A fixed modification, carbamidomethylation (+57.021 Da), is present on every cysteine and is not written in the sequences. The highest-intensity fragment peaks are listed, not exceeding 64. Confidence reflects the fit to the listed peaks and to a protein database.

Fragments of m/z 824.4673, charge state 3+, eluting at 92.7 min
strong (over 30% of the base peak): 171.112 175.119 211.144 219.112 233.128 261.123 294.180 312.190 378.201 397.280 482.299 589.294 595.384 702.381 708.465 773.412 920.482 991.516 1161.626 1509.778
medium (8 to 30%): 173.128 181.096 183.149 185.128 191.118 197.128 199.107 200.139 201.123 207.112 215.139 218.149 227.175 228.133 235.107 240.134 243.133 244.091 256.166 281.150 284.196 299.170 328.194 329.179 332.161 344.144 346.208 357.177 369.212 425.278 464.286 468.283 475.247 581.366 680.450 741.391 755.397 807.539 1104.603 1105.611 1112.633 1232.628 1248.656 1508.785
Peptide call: GVVPTLIGILPYSGIAFALNEQAK
Certainty: confident, 99%
Elemental formula: C116H187N27O32; Calculated monoisotopic mass: 2470.3835 Da; Matched intensity: 56%; Backbone bonds with an ion: 13 of 23; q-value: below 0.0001; Species: Phaeodactylum tricornutum; Observed mass: 2470.380 Da; Order taken from the database: G1-V3, P4-L10, P11-Y12, A23-K24
Peak assignments:
- y2-H2O, 200.139
- y2-NH3, 201.123
- y2, 218.149
- b3, 256.166
- internal LIG, 284.196
- internal PTL-H2O, 294.180
- internal ALN, 299.170
- internal PTL, 312.190
- y3-NH3, 329.179
- y3, 346.208
- internal LNE, 357.177
- y7-H2O(2+), 378.201
- internal LIGI, 397.280
- internal PTLI, 425.278
- y4, 475.247
- internal PTLIG, 482.299
- y5, 589.294
- internal PTLIGI, 595.384
- y6, 702.381
- y7-H2O, 755.397
- y7, 773.412
- y8, 920.482
- y9, 991.516
- y10, 1104.603
- y10 13C, 1105.611
- y11, 1161.626
- y12, 1248.656
- y14, 1508.785

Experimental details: Taxonomy: Phaeodactylum tricornutum. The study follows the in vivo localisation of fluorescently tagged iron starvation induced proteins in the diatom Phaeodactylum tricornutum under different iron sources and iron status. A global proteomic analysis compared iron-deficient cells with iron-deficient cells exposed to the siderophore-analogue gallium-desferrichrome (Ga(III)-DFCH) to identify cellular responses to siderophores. Experimental condition: material: cells. The protein sample was treated with trypsin for digestion. Data were collected on Q Exactive Plus.